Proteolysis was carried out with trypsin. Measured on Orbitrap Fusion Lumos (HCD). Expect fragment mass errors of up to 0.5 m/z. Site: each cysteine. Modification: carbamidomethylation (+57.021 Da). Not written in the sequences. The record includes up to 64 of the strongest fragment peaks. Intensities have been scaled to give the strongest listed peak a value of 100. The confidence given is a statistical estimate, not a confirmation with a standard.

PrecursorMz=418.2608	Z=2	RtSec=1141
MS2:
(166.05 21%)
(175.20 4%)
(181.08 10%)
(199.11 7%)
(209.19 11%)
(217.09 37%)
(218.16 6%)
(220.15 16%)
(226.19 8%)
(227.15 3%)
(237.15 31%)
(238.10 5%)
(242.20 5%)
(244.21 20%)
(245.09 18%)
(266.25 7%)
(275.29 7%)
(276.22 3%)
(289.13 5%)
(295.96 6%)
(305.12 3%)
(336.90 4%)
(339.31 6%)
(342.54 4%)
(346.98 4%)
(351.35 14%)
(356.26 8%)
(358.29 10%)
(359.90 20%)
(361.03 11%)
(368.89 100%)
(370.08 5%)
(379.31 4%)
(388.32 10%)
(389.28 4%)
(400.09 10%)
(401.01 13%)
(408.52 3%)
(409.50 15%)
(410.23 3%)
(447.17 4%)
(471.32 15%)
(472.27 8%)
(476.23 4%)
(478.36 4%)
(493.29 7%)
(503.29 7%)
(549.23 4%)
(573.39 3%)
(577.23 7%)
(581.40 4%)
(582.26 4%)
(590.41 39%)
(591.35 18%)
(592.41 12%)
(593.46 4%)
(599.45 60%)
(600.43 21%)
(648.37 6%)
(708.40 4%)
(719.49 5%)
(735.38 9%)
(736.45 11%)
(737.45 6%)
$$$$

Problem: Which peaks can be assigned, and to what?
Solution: y2 244.21; y3 358.29; y4 471.32; y5 599.45; y6 736.45; y6++ 368.89; b2 237.15; b4 478.36; b5 592.41; y2-H2O 226.19; y5-H2O 581.40; y6-NH3 719.49; b2-NH3 220.15; a2 209.19; precursor-H2O++ 409.50; b5 13C 593.46; y5 13C 600.43; y6 13C 737.45

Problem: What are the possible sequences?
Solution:
  VHKLNPK	0.99

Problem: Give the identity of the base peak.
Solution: The ion observed at m/z 368.89 is y6++. It represents the last 6 residues (HKLNPK), charge 2+.

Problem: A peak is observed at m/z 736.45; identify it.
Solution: The annotation at m/z 736.45 is y6, which stands for the last 6 residues (HKLNPK), charge 1+.

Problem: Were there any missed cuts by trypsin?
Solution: Number missed: 1, directly after K3.

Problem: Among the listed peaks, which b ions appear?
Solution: b2, b4 and b5.